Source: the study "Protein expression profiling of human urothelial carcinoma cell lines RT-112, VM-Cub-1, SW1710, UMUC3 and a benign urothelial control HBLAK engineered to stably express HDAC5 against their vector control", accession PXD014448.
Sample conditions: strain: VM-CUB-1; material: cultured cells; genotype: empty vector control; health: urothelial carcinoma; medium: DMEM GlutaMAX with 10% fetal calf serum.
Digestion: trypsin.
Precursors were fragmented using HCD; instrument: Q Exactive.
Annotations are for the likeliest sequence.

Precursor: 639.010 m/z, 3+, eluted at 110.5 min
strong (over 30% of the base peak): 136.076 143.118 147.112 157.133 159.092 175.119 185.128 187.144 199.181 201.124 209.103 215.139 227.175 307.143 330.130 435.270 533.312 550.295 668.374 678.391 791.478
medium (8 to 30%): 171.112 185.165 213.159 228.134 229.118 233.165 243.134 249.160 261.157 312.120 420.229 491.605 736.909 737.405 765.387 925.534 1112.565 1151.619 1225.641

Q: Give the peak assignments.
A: 175.119 y1 +R, 435.270 y3 +FL, 550.295 y4 +D, 678.391 y5 +K, 791.478 y6 +L, 1151.619 y9 +C[Carbamidomethyl]SL, 668.374 y11++ +AI, 736.909 y12++ +H, 330.130 b3 +VDD, 312.120 b3-H2O, 737.405 y12++ isotope

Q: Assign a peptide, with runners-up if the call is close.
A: VDDIHAIC[Carbamidomethyl]SLLKDFLR (confidence 0.99)